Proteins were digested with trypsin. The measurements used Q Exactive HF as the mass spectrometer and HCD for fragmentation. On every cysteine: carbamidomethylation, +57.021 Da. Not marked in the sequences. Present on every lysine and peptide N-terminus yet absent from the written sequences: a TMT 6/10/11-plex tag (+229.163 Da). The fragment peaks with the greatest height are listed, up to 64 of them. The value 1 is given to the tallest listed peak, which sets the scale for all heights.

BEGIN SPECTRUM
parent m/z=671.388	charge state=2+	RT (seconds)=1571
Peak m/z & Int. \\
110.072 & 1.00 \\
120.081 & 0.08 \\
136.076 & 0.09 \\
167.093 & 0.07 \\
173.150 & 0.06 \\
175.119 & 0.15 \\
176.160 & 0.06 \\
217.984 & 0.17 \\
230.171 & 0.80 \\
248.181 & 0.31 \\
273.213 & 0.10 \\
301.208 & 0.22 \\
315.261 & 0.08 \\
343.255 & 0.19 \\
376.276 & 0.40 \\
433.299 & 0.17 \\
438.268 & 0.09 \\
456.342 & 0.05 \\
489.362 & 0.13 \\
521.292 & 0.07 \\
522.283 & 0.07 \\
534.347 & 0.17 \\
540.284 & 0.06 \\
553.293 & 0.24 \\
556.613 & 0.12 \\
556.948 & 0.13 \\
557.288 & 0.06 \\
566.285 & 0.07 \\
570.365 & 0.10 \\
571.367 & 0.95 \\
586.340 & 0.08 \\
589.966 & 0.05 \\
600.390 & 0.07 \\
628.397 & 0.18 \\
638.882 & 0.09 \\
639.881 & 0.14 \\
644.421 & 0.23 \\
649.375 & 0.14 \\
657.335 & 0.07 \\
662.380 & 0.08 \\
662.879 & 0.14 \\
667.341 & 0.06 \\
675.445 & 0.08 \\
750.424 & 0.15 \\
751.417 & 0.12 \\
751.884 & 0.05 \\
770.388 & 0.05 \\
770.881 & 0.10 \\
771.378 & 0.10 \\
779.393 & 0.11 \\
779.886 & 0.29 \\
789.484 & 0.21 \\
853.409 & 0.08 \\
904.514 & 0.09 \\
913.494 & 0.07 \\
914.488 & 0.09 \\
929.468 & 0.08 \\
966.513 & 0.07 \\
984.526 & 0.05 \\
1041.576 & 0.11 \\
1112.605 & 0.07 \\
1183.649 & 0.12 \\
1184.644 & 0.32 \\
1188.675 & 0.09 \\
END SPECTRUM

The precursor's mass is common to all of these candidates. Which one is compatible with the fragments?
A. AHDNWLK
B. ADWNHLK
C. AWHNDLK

It's A: AHDNWLK. Match counts for b and y ions: 13 for A, 7 for B and 7 for C.

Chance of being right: 99%
Fragment matches:
immonium H 110.072
intact tag 230.171
a1 273.213
b1 301.208
y1 376.276
b2 438.268
y2 489.362
y6++ 521.292
b3 553.293
parent-H2O++ 662.380
parent-NH3++ 662.879
b4 667.341
y3 675.445
y4 789.484
b5 853.409
y5 904.514
b6 966.513
y6 1041.576